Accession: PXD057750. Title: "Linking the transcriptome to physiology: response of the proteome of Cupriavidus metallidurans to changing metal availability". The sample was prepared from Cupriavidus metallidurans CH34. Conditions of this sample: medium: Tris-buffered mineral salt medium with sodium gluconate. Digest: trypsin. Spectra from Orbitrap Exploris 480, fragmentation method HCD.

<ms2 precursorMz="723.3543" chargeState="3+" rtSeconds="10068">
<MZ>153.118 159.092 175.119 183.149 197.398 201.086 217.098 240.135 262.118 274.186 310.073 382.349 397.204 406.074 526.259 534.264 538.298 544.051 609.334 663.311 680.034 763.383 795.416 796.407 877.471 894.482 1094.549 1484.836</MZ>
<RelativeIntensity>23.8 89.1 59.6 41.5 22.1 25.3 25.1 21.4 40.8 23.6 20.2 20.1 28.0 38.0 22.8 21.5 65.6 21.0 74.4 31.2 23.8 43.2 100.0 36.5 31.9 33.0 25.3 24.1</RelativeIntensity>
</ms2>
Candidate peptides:
* FNPLADWTEAEVWAYLSR: 90%
Elemental formula: C102H142N24O29; Calculated mass: 2167.0375 Da; Precursor mass error: +1.7 ppm; Intensity explained: 47%; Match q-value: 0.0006; Protein match: Adenosine 5'-phosphosulfate reductase (cysH, Q1LJI9)
Marked peaks:
mz,ion
795.416,y6+
159.092,W immonium
609.334,y5+
538.298,y4+
175.119,y1+
262.118,b2+
894.482,y7+
201.086,int. EA